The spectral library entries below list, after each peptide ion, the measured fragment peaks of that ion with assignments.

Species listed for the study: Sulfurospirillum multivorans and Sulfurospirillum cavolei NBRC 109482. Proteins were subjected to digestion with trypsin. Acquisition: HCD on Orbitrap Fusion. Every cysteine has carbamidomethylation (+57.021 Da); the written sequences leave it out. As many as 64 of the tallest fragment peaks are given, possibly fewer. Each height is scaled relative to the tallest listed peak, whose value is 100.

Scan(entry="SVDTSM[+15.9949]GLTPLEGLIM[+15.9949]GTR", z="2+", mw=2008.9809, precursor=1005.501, msms=[(110.071,3),(120.081,6),(129.102,8),(136.076,6),(147.113,3),(159.113,4,"a2"),(173.450,5),(173.455,6),(175.119,8,"y1"),(185.128,5),(187.108,4,"b2"),(213.160,3),(215.139,3,"int. LT"),(217.082,4,"int. DT"),(298.212,3),(302.135,5,"b3"),(333.188,8,"y3"),(403.182,4,"b4"),(419.196,3,"int. M[+15.9949]GLT"),(433.139,4),(472.204,5,"b5-18"),(480.224,10,"y4"),(488.217,3),(506.228,4),(535.288,10),(593.260,3),(593.308,5,"y5"),(601.229,3),(603.246,3),(619.240,5,"b6-18"),(621.256,3),(658.251,3),(676.262,5,"b7-18"),(694.272,4,"b7"),(699.416,5,"y7-64"),(704.293,3),(722.304,3),(763.414,18,"y7"),(789.345,6,"b8-18"),(807.357,3,"b8"),(826.394,3),(828.459,3,"y8-64"),(848.427,6),(872.384,5),(890.393,8,"b9-18"),(892.456,10,"y8"),(901.458,3),(908.403,5,"b9"),(958.000,4),(962.471,5),(995.969,7),(1038.595,35,"y10-64"),(1071.566,4),(1102.593,100,"y10"),(1139.643,17,"y11-64"),(1203.641,42,"y11"),(1228.644,3),(1279.585,4),(1293.665,3),(1309.749,6,"y13-64"),(1316.728,6,"y12"),(1373.748,16,"y13"),(1456.790,3,"y14-64"),(1520.786,4,"y14")])
Confidence: firm

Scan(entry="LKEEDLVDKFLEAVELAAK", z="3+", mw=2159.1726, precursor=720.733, msms=[(120.081,10,"imm(F)"),(129.102,100,"y1-18"),(130.086,5,"y1-17"),(136.076,3),(147.113,11,"y1"),(173.452,8),(197.165,3),(215.139,3,"int. LE-28"),(218.150,12,"y2"),(225.160,3,"b2-17"),(226.119,7),(229.118,4,"int. DL"),(233.095,3),(233.165,4),(242.186,17,"b2"),(243.134,3,"int. LE"),(244.129,9,"int. DK"),(286.140,5),(289.187,11,"y3"),(300.155,3,"int. EAV"),(356.109,4,"int. EED-18"),(371.229,8,"b3"),(374.120,5,"int. EED"),(402.271,9,"y4"),(413.240,3,"int. LEAV"),(469.193,3),(487.204,5,"int. EEDL"),(500.271,4,"b4"),(531.314,8,"y5"),(586.272,3),(595.328,5),(609.325,5,"b10^2"),(609.859,5,"y11^2"),(615.299,7,"b5"),(630.383,10,"y6"),(651.869,3),(665.868,4,"b11^2"),(667.372,4,"y12^2"),(677.696,3),(683.037,13,"y18^3"),(701.421,20,"y7"),(715.061,3,"p-17^3"),(716.909,3,"y13^2"),(728.383,7,"b6"),(730.389,3,"b12^2"),(765.907,4,"b13^2"),(773.449,6,"y14^2"),(827.452,10,"b7"),(829.397,3),(830.463,31,"y8"),(879.963,4,"b15^2"),(895.484,10,"y16^2"),(942.480,9,"b8"),(943.546,24,"y9"),(950.997,7,"y17-18^2"),(958.450,3),(960.005,40,"y17^2"),(976.464,4),(1024.053,5,"y18^2"),(1070.574,5,"b9"),(1090.614,16,"y10"),(1218.713,3,"y11"),(1333.737,6,"y12"),(1401.788,3)])
Confidence: firm

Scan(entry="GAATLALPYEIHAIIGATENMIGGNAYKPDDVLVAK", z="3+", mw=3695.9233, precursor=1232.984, msms=[(129.102,7,"y1-18"),(147.113,8,"y1"),(172.311,6),(173.451,15),(200.103,7,"b3"),(218.150,19,"y2"),(268.166,7,"int. ATL-18"),(283.140,15,"b4-18"),(286.176,8,"int. ATL"),(301.151,19,"b4"),(313.187,9),(317.218,10,"y3"),(325.187,8),(351.203,6),(354.177,8),(357.213,6,"int. AATL"),(368.229,6),(369.213,6),(386.240,11,"a5"),(390.166,7,"int. PYE"),(396.224,39,"b5-18"),(414.235,21,"b5"),(422.240,7),(430.303,8,"y4"),(440.251,8),(457.277,13,"a6"),(467.261,71,"b6-18"),(482.297,7),(485.272,55,"b6"),(503.250,6,"int. LPYE"),(509.308,20),(527.319,11),(529.371,16,"y5"),(552.351,7),(553.335,13),(570.361,20,"a7"),(580.346,50,"b7-18"),(598.356,36,"b7"),(640.310,9,"int. PYEIH"),(644.399,12,"y6"),(711.347,15,"int. PYEIHA"),(723.883,6,"y14^2"),(824.431,16),(856.478,40,"y8"),(937.515,17),(984.573,11,"y9"),(1033.867,20),(1071.560,7),(1071.895,19),(1082.042,13,"y21^2"),(1095.575,11),(1133.269,6),(1138.584,10,"y22^2"),(1147.636,9,"y10"),(1195.126,7,"y23^2"),(1230.644,7,"y24^2"),(1299.175,13,"y25^2"),(1355.716,8,"y26^2"),(1442.227,10),(1446.760,19,"y14"),(1541.789,21,"y29-17^2"),(1550.296,100,"y29^2"),(1606.839,15,"y30^2"),(1642.354,13,"y31^2")])
Confidence: firm

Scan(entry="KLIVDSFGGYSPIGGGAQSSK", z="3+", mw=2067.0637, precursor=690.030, msms=[(120.081,15,"imm(F)"),(129.102,55,"y1-18"),(130.086,5,"y1-17"),(136.076,70,"imm(Y)"),(147.113,10,"y1"),(157.097,51,"int. SP-28"),(173.453,24),(183.149,51,"int. PI-28"),(185.092,6,"int. SP"),(187.071,6),(197.128,5),(197.165,5),(211.144,16,"int. PI"),(215.139,11),(217.082,6),(234.145,6,"y2"),(242.186,4,"b2"),(243.109,5,"int. GGGA"),(244.093,4),(251.103,6,"int. YS"),(260.196,5),(268.165,6,"int. PIG"),(286.139,49),(321.177,15,"y3"),(355.270,10,"b3"),(446.296,5),(449.236,8,"y4"),(451.241,62,"y10^2"),(454.339,10,"b4"),(494.757,10,"y11^2"),(569.366,9,"b5"),(577.294,12,"y6"),(581.304,4),(584.307,5,"b11^2"),(590.352,14),(632.832,7,"b12^2"),(633.335,7,"b12^2 M+1"),(634.316,33,"y7"),(656.398,7,"b6"),(673.327,7,"y8-18"),(680.859,4,"b13-17^2"),(684.360,5,"p-17^3"),(737.420,9),(778.391,5),(794.442,33),(803.466,11,"b7"),(804.422,47,"y9"),(860.489,7,"b8"),(883.463,6,"y10-18"),(899.498,5,"b9-18"),(901.474,100,"y10"),(917.510,50,"b9"),(923.483,12),(948.496,7),(980.505,76),(988.506,14,"y11"),(1049.545,4),(1052.578,8,"a10"),(1062.564,4,"b10-18"),(1080.573,29,"b10"),(1093.589,24),(1149.593,21,"b11-18"),(1167.604,40,"b11"),(1222.632,7)])
Confidence: firm